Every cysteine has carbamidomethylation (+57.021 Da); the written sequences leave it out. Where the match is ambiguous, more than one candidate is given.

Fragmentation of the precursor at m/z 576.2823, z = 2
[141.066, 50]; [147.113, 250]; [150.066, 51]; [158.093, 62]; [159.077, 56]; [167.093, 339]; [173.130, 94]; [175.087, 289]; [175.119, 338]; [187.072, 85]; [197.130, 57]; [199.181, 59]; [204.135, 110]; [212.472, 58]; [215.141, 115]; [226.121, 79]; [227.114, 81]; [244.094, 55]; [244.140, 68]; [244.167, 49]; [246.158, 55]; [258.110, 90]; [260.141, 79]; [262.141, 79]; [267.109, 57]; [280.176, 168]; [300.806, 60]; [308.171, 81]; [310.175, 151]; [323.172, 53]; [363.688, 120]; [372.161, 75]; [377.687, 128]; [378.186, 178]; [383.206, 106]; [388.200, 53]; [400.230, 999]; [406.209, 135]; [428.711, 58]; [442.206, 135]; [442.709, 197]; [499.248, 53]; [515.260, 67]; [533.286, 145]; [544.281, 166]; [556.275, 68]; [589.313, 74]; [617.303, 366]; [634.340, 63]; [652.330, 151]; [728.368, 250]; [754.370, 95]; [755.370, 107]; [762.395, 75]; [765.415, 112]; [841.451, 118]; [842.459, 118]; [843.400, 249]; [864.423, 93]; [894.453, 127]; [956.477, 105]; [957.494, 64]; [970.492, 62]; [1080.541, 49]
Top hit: AGEELDQVYK, 0.90
Mods: none
Matched intensity: 13%
Neutral mass: 1150.550 Da
Residues the ladder does not order: G2-E3, D6-V8
Identified fragments:
[141.066, 50] <?>; [147.113, 250] <y1>; [150.066, 51] <?>; [158.093, 62] <?>; [159.077, 56] <?>; [167.093, 339] <?>; [173.130, 94] <?>; [175.087, 289] <?>; [175.119, 338] <?>; [187.072, 85] <?>; [197.130, 57] <?>; [199.181, 59] <?>; [204.135, 110] <?>; [212.472, 58] <?>; [215.141, 115] <?>; [226.121, 79] <?>; [227.114, 81] <?>; [244.094, 55] <?>; [244.140, 68] <?>; [244.167, 49] <?>; [246.158, 55] <?>; [258.110, 90] <b3>; [260.141, 79] <?>; [262.141, 79] <?>; [267.109, 57] <?>; [280.176, 168] <?>; [300.806, 60] <?>; [308.171, 81] <?>; [310.175, 151] <y2>; [323.172, 53] <?>; [363.688, 120] <?>; [372.161, 75] <?>; [377.687, 128] <?>; [378.186, 178] <?>; [383.206, 106] <y6²⁺>; [388.200, 53] <?>; [400.230, 999] <?>; [406.209, 135] <?>; [428.711, 58] <?>; [442.206, 135] <?>; [442.709, 197] <?>; [499.248, 53] <?>; [515.260, 67] <?>; [533.286, 145] <?>; [544.281, 166] <?>; [556.275, 68] <?>; [589.313, 74] <?>; [617.303, 366] <?>; [634.340, 63] <?>; [652.330, 151] <y5>; [728.368, 250] <?>; [754.370, 95] <?>; [755.370, 107] <?>; [762.395, 75] <?>; [765.415, 112] <y6>; [841.451, 118] <?>; [842.459, 118] <?>; [843.400, 249] <?>; [864.423, 93] <?>; [894.453, 127] <y7>; [956.477, 105] <?>; [957.494, 64] <?>; [970.492, 62] <?>; [1080.541, 49] <y9>
Further peaks fit a co-eluting peptide: SRFPEHELNVDPQR, charge 3, m/z 575.29; its peaks: y1 175.12, b2 244.14, y3 400.23, y4 515.26, b5 617.30, y6 728.37, y7 841.45, y8 970.49

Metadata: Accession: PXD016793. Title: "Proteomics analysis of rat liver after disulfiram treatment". Sample origin: Rattus norvegicus. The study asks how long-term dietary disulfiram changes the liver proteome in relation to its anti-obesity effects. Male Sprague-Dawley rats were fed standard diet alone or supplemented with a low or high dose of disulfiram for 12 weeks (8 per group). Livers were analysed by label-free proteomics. The enzyme used for digestion was trypsin. Acquisition: HCD on Q Exactive.